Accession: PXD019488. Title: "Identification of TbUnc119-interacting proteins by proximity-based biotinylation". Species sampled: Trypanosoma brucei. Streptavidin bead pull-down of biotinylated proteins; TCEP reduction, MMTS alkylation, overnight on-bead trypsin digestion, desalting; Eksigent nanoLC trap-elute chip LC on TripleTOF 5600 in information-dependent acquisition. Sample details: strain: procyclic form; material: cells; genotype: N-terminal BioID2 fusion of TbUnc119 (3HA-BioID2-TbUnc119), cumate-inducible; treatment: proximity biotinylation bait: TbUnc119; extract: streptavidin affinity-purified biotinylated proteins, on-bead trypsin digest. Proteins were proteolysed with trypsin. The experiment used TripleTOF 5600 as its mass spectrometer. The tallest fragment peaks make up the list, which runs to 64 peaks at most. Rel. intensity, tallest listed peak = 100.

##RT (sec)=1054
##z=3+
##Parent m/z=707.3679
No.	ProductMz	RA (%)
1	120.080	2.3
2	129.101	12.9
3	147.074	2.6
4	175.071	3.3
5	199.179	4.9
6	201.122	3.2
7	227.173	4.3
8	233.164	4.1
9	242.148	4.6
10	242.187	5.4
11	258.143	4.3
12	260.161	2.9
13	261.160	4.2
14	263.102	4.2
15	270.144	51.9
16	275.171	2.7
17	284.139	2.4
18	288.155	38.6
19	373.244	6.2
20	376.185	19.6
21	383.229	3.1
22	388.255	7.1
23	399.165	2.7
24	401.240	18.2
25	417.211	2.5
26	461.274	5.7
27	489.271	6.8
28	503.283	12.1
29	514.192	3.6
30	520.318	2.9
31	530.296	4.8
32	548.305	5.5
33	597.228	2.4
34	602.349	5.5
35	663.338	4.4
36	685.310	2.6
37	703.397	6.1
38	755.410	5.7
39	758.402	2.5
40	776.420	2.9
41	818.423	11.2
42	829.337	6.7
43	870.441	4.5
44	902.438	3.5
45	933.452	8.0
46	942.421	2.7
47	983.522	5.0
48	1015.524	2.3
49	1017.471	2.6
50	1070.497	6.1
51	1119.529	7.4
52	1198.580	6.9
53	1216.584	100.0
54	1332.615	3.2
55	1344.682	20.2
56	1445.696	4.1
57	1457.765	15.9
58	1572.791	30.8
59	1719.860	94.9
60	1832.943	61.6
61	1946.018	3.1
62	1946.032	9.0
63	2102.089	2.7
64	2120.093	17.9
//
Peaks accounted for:
275.171	y2+
388.255	y3+
503.283	y4+
602.349	y5+
703.397	y6+
818.423	y7+
933.452	y8+
1119.529	y9+
1216.584	y10+
1344.682	y11+
1457.765	y12+
1572.791	y13+
1719.860	y14+
1832.943	y15+
1946.032	y16+
175.071	b2+
288.155	b3+
401.240	b4+
548.305	b5+
663.338	b6+
776.420	b7+
129.101	y1-H2O+
258.143	y2-NH3+
1198.580	y10-H2O+
270.144	b3-H2O+
383.229	b4-H2O+
530.296	b5-H2O+
758.402	b7-H2O+
147.074	a2+
260.161	a3+
373.244	a4+
2120.093	prec+
199.179	internal IL-CO
201.122	internal SI
227.173	internal IL
233.164	internal LF-CO
242.148	internal LQ
242.187	internal IK
261.160	internal LF
263.102	internal FD
284.139	internal PW
376.185	internal LFD
399.165	internal PWD
461.274	internal SILF
489.271	internal ILFD
514.192	internal PWDD
120.080	imm(F)
Peptide: SSILFDIKPWDDTVDLQK
Chance of being right: 0.99
Modifications: none
Theoretical neutral mass: 2119.0837 Da
Cleavages seen: 15 of 17
Observed mass: 2119.082 Da